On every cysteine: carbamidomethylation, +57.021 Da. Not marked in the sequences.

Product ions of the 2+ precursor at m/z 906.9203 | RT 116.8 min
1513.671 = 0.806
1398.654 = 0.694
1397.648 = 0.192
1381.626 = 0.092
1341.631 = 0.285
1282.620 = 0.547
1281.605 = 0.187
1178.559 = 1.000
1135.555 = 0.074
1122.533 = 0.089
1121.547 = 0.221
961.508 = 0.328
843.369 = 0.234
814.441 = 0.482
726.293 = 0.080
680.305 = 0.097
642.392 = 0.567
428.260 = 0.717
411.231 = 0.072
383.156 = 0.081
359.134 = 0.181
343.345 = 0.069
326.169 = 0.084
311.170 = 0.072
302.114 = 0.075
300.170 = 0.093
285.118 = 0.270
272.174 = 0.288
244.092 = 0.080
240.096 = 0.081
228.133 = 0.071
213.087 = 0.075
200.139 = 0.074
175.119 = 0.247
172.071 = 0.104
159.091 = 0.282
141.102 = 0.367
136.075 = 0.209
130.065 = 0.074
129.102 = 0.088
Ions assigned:
* 136.075 = immonium Y
* 159.091 = immonium W
* 175.119 = y1
* 272.174 = a2
* 300.170 = b2
* 302.114 = WD internal
* 359.134 = WDG internal
* 411.231 = y4-NH3
* 428.260 = y4
* 642.392 = y6
* 814.441 = y8
* 961.508 = y9
* 1121.547 = y10
* 1178.559 = y11
* 1341.631 = y12
* 1381.626 = y13-NH3
* 1398.654 = y13
* 1513.671 = y14
Ranked matches:
1. IWDGYGCFGDTLPGVR - 0.99
PTMs: only the fixed ones; Monoisotopic mass: 1811.8301 Da; Error: -2.2 ppm; Share of listed intensity explained: 68%; Bonds covered: 10 of 15; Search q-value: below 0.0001; From protein: Uncharacterized protein (MEDL_59318, A0A8S3UM90); Position in protein: 113-128; Precursor neutral mass: 1811.826 Da

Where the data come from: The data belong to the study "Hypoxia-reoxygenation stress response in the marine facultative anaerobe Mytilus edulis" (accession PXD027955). This sample is of Mytilus edulis origin. Experimental condition: material: digestive gland mitochondria; extract: phosphoprotein enrichment; treatment: hypoxia-reoxygenation (10 min anoxia, 15 min reoxygenation). Enzyme: trypsin. Source instrument: Q Exactive.